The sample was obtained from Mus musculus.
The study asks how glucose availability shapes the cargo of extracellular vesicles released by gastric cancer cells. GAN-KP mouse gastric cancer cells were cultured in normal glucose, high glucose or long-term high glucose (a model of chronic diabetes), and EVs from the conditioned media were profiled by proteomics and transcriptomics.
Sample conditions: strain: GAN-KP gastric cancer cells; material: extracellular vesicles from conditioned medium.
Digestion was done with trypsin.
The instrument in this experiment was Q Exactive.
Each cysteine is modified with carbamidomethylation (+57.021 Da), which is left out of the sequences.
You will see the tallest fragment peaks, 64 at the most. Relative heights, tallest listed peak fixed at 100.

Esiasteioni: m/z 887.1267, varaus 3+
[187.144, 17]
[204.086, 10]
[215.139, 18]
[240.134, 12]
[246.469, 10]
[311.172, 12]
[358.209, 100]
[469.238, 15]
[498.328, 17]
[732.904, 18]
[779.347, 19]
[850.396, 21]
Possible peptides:
* TLLGIIDCIQAPAAMLQAYEEPGGK (60%)
* anything else (40%)
Labelled peaks: a2 (187.14); b2 (215.14); internal APA (240.13); internal APAA (311.17); y4 (358.21); y5-H2O (469.24); b5 (498.33); y8 (850.40)